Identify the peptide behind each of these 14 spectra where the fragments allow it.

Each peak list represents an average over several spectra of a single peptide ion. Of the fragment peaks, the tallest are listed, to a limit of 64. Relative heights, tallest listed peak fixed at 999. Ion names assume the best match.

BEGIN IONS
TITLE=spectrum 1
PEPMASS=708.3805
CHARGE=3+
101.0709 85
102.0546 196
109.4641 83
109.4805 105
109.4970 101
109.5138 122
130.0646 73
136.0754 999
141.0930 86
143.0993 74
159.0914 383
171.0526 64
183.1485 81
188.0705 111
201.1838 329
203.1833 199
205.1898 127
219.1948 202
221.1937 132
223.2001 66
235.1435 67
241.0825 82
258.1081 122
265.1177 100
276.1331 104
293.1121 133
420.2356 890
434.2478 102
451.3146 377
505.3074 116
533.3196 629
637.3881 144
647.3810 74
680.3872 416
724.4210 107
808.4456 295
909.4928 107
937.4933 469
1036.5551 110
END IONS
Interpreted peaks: 451.3146 [y1 +K(itraq8)] | 637.3881 [y2 +W] | 724.4210 [y3 +S] | 420.2356 [b1 +(itraq8)-D] | 533.3196 [b2 +I] | 680.3872 [b3 +F] | 808.4456 [b4 +Q] | 937.4933 [b5 +E] | 1036.5551 [b6 +V] | 909.4928 [a5] | 258.1081 [QE internal] | 265.1177 [YE-CO internal] | 276.1331 [FQ internal] | 293.1121 [YE internal] | 101.0709 [Imm-Q] | 102.0546 [Imm-E] | 136.0754 [Imm-Y] | 159.0914 [Imm-W]
Top hit: (itraq8)-DIFQEVYEASWK(itraq8)
Assignment confidence: 99%
Intensity explained: 70%

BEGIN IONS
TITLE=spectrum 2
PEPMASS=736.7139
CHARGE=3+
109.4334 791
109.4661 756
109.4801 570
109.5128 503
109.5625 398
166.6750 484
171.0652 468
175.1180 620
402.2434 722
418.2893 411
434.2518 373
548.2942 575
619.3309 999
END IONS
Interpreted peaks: 175.1180 [y1 +R] | 402.2434 [y4 +AVG] | 434.2518 [b1 +(itraq8)-E] | 548.2942 [b2 +N] | 619.3309 [b3 +A]
Top hit: (itraq8)-ENAPC(cam)IVFVDEIDAVGR
Assignment confidence: 90%
Intensity explained: 43%

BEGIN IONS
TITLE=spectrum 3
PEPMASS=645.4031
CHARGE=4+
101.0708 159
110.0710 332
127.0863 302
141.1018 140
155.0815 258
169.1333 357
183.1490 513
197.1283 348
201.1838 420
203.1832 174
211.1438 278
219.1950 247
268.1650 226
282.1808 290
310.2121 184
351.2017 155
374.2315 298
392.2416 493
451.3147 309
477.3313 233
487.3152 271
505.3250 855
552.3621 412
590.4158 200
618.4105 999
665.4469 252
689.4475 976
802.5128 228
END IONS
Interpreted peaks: 451.3147 [y1 +K(itraq8)] | 552.3621 [y2 +T] | 665.4469 [y3 +L] | 392.2416 [b1 +(itraq8)-S] | 505.3250 [b2 +L] | 618.4105 [b3 +L] | 689.4475 [b4 +A] | 487.3152 [b2-H2O] | 477.3313 [a2] | 590.4158 [a3] | 127.0863 [GP-CO internal] | 155.0815 [GP internal] | 169.1333 [PV-CO internal] | 183.1490 [PL-CO internal] | 197.1283 [PV internal] | 211.1438 [PL internal] | 268.1650 [GPL internal] | 282.1808 [PLA internal] | 310.2121 [PVL internal] | 101.0708 [Imm-Q] | 110.0710 [Imm-H]
Top hit: (itraq8)-SLLALQGPLAAPVLQHLTK(itraq8)
Assignment confidence: 99%
Intensity explained: 83%

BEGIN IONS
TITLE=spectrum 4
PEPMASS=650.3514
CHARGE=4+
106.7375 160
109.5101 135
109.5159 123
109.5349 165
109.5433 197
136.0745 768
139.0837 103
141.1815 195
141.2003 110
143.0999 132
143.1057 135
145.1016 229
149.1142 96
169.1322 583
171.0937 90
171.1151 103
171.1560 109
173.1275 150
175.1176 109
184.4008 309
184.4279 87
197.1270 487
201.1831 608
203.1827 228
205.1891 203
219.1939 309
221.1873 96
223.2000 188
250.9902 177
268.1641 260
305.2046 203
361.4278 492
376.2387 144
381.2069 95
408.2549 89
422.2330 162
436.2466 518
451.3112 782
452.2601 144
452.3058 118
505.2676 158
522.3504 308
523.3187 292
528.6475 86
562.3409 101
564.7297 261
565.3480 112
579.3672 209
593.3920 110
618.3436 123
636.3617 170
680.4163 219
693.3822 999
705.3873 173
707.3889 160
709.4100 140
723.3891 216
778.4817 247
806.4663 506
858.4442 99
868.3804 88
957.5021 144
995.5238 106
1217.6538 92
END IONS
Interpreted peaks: 451.3112 [y1 +K(itraq8)] | 522.3504 [y2 +A] | 579.3672 [y3 +G] | 680.4163 [y4 +T] | 436.2466 [b1 +(itraq8)-M] | 636.3617 [b3 +SL] | 693.3822 [b4 +G] | 806.4663 [b5 +L] | 562.3409 [y3-NH3] | 505.2676 [b2-H2O] | 618.3436 [b3-H2O] | 408.2549 [a1] | 778.4817 [a5] | 268.1641 [GLP internal] | 305.2046 [whole tag]
Top hit: (itraq8)-MSLGLPVAATVNC(cam)ADNTGAK(itraq8)
Assignment confidence: 90%
Intensity explained: 34%

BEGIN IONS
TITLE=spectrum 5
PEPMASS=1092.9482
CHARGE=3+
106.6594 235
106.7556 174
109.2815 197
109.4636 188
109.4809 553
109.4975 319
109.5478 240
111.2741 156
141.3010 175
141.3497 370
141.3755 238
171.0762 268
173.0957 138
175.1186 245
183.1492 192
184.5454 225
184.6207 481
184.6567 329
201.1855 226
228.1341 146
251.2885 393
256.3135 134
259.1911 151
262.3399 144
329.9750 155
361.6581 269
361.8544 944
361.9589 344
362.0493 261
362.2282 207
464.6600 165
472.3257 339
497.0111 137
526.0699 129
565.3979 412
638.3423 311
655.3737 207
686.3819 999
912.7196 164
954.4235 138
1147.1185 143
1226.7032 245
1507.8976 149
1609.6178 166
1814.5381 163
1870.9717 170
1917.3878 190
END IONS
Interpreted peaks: 175.1186 [y1 +R] | 472.3257 [y4 +ILA] | 1226.7032 [y12] | 362.2282 [b1 +(itraq8)-G] | 638.3423 [b3 +FE]
Top hit: (itraq8)-GFEK(itraq8)PSPIQEESIPIALTGSDILAR
Assignment confidence: 60%
Next best: something else (40%)

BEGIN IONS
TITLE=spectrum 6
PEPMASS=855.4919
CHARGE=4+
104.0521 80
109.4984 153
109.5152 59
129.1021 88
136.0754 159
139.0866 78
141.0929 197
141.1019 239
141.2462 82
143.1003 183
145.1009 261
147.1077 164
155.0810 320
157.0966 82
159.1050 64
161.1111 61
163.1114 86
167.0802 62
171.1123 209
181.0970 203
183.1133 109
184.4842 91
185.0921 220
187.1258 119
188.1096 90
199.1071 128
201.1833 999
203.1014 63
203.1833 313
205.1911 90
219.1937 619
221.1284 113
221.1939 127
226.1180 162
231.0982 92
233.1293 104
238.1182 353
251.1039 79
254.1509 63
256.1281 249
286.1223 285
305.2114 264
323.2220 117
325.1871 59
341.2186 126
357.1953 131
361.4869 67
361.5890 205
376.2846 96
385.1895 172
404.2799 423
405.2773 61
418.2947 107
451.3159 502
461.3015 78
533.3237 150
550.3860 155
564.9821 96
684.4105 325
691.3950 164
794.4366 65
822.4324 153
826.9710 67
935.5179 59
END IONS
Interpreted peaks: 451.3159 [y1 +K(itraq8)] | 550.3860 [y2 +V] | 404.2799 [b1 +(itraq8)-V] | 533.3237 [b2 +E] | 691.3950 [b4 +TG] | 822.4324 [b5 +M] | 935.5179 [b6 +I] | 684.4105 [b7 2+ +K(itraq8)] | 826.9710 [b10 2+ +PGM] | 376.2846 [a1] | 794.4366 [a5] | 104.0521 [Imm-M] | 305.2114 [whole tag] | 405.2773 [b1 isotope]
Top hit: (itraq8)-VETGMIK(itraq8)PGMVVTFAPTGLTTEVK(itraq8)
Assignment confidence: 90%
Intensity explained: 23%

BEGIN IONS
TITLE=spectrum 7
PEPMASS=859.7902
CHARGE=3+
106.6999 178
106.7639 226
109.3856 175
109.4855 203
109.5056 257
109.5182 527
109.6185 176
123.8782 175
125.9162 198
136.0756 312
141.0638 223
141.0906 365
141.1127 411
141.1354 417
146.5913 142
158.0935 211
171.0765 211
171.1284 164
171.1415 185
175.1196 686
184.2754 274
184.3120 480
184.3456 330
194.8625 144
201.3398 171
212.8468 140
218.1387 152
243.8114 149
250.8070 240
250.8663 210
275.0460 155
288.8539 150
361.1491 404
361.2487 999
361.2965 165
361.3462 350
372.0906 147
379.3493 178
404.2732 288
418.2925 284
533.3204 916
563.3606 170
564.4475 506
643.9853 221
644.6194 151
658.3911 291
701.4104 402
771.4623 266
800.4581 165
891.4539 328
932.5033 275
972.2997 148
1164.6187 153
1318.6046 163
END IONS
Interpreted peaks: 175.1196 [y1 +R] | 658.3911 [y6] | 771.4623 [y7 +L] | 404.2732 [b1 +(itraq8)-V] | 533.3204 [b2 +Q(deam)] | 158.0935 [y1-NH3]
Top hit: (itraq8)-VQ(deam)DDEVGDGTTSVVVLAGELLR
Assignment confidence: 60%
Next best: something else (40%)

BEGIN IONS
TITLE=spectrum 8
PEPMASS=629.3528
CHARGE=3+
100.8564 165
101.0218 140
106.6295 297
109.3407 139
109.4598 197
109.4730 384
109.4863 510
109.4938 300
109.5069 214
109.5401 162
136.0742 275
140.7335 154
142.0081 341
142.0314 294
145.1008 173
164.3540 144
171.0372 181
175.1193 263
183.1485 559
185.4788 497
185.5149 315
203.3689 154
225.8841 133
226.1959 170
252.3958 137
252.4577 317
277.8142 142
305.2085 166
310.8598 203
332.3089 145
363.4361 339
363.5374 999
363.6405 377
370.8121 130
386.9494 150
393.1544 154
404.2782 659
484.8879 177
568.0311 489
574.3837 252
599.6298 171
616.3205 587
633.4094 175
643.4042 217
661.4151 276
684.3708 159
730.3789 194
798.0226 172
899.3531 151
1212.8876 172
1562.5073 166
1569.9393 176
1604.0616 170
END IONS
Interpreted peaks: 175.1193 [y1 +R] | 616.3205 [y5] | 404.2782 [b1 +(itraq8)-V] | 574.3837 [b3 +LG] | 661.4151 [b4 +S] | 643.4042 [b4-H2O] | 305.2085 [whole tag]
Top hit: (itraq8)-VLGSVGEPINPSAWR
Assignment confidence: 90%
Intensity explained: 18%

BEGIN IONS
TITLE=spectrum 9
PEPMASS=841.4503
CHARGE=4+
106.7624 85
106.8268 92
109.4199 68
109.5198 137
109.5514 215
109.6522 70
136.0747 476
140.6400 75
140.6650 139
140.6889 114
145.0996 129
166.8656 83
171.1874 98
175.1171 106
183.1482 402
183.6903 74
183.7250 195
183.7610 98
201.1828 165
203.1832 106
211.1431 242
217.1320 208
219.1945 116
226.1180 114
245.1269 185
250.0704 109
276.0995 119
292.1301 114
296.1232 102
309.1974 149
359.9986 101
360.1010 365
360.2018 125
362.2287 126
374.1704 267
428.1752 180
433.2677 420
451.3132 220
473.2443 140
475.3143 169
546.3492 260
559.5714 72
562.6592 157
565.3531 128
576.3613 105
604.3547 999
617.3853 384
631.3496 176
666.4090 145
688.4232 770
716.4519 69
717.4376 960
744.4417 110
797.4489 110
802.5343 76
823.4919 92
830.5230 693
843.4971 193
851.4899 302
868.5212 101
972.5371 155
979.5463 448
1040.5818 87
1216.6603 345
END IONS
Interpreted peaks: 451.3132 [y1 +K(itraq8)] | 565.3531 [y2 +N] | 666.4090 [y3 +T] | 797.4489 [y4 +M] | 1040.5818 [y7 +GSV] | 362.2287 [b1 +(itraq8)-G] | 475.3143 [b2 +L] | 604.3547 [b3 +E] | 717.4376 [b4 +L] | 830.5230 [b5 +I] | 576.3613 [a3] | 802.5343 [a5] | 428.1752 [PSEN internal]
Top hit: (itraq8)-GLELIPSENFTSVSVM(ox)QAVGSVMTNK(itraq8)
Assignment confidence: 80%
Next best: (itraq8)-GLELIPSENFTSVSVMQAVGSVM(ox)TNK(itraq8) (5%)

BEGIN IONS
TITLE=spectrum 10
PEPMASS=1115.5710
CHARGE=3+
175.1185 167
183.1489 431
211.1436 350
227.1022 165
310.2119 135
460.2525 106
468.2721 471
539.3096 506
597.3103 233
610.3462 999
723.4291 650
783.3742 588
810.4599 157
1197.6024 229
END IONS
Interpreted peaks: 175.1185 [y1 +R] | 460.2525 [y4 +GID] | 597.3103 [y5 +H] | 783.3742 [y7 +GE] | 468.2721 [b1 +(itraq8)-Y] | 539.3096 [b2 +A] | 610.3462 [b3 +A] | 723.4291 [b4 +I] | 810.4599 [b5 +S] | 1197.6024 [b9] | 183.1489 [PI-CO internal] | 211.1436 [PI internal] | 227.1022 [EP internal] | 310.2119 [LVP internal]
Top hit: (itraq8)-YAAISQDSGLVPIVEPEIM(ox)LDGEHGIDR
Assignment confidence: 90%
Intensity explained: 100%

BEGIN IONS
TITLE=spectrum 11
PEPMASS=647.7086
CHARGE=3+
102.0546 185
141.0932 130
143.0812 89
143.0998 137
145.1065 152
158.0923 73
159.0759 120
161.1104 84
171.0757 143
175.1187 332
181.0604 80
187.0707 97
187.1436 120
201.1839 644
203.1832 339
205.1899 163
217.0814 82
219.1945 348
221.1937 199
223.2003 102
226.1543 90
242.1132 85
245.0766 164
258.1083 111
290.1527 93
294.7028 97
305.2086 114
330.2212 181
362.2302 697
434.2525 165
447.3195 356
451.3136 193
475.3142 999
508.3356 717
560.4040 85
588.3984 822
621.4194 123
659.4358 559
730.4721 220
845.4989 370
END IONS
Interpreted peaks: 451.3136 [y1 +K(itraq8)] | 508.3356 [y2 +G] | 621.4194 [y3 +I] | 362.2302 [b1 +(itraq8)-G] | 475.3142 [b2 +I] | 588.3984 [b3 +L] | 659.4358 [b4 +A] | 730.4721 [b5 +A] | 845.4989 [b6 +D] | 447.3195 [a2] | 560.4040 [a3] | 143.0812 [AA internal] | 159.0759 [TG internal] | 187.0707 [AD internal] | 217.0814 [ES internal] | 245.0766 [DE internal] | 258.1083 [AAD internal] | 102.0546 [Imm-E] | 305.2086 [whole tag]
Top hit: (itraq8)-GILAADESTGTIGK(itraq8)
Assignment confidence: 99%
Intensity explained: 62%

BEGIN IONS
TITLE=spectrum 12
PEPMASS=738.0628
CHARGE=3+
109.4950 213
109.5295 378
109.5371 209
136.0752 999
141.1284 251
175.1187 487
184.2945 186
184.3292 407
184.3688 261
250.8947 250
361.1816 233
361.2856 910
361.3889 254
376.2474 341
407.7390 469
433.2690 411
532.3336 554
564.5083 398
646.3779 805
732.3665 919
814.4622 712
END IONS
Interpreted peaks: 175.1187 [y1 +R] | 732.3665 [y6] | 376.2474 [b1 +(itraq8)-A] | 433.2690 [b2 +G] | 532.3336 [b3 +V] | 646.3779 [b4 +N] | 814.4622 [b6-H2O] | 136.0752 [Imm-Y]
Top hit: (itraq8)-AGVNVSVVYGVMPPEAYR
Assignment confidence: 90%
Intensity explained: 54%

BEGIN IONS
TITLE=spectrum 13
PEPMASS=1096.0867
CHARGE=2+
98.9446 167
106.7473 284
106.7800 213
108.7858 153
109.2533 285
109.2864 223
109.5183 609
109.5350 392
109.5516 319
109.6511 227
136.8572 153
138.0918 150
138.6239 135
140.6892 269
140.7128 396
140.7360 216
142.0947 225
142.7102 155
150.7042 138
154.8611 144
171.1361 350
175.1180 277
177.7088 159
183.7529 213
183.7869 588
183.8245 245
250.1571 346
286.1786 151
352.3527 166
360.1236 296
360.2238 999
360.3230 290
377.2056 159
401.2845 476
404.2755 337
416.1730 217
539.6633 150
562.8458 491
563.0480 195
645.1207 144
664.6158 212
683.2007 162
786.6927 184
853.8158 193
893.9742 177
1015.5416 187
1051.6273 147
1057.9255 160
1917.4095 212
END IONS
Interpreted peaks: 175.1180 [y1 +R] | 401.2845 [y3 +LL] | 1015.5416 [y10] | 404.2755 [b1 +(itraq8)-V]
Top hit: (itraq8)-VGSGPFPTENLGTGGDLLR
Assignment confidence: 60%
Next best: something else (40%)

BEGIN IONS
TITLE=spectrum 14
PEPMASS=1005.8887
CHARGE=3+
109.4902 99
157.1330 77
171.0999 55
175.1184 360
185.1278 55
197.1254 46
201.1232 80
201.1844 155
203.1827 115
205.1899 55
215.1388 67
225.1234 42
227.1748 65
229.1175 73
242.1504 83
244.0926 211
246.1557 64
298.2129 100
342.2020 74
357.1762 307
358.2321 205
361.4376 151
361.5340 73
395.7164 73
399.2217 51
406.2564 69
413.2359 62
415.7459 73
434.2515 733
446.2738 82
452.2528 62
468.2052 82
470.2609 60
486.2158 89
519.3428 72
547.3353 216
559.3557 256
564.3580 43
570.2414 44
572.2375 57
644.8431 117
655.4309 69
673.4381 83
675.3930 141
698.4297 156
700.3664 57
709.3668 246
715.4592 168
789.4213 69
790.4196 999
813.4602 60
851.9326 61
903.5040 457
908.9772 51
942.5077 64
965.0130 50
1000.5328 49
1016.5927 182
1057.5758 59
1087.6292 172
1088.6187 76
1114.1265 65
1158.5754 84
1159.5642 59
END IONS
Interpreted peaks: 175.1184 [y1 +R] | 246.1557 [y2 +A] | 446.2738 [y4 +TV] | 559.3557 [y5 +L] | 715.4592 [y6 +R] | 358.2321 [y6 2+] | 415.7459 [y7 2+ +D] | 644.8431 [y11 2+] | 709.3668 [y12 2+ +E] | 851.9326 [y15 2+ +GLD] | 965.0130 [y17 2+ +IL] | 1000.5328 [y18 2+ +A] | 434.2515 [b1 +(itraq8)-E] | 547.3353 [b2 +L] | 675.3930 [b3 +Q] | 790.4196 [b4 +D] | 903.5040 [b5 +I] | 1016.5927 [b6 +I] | 1087.6292 [b7 +A] | 698.4297 [y6-NH3] | 813.4602 [y7-NH3] | 942.5077 [y8-NH3] | 1158.5754 [y10-NH3] | 700.3664 [y12-H2O 2+] | 406.2564 [a1] | 519.3428 [a2] | 157.1330 [IA-CO internal] | 185.1278 [IA internal] | 197.1254 [LT-H2O internal] | 201.1232 [LS internal] | 215.1388 [LT internal] | 227.1748 [II internal] | 229.1175 [DI internal] | 242.1504 [LQ internal] | 244.0926 [QD internal] | 298.2129 [IIA internal] | 342.2020 [DII internal] | 357.1762 [LQD internal] | 399.2217 [LGLD internal] | 413.2359 [DIIA internal] | 470.2609 [LQDI internal] | 1088.6187 [b7 isotope] | 1159.5642 [y10-NH3 isotope]
Top hit: (itraq8)-ELQDIIAILGLDELSEEDRLTVAR
Assignment confidence: 99%
Intensity explained: 81%

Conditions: The sample was obtained from Arabidopsis thaliana. The technique used to fragment the peptides was HCD.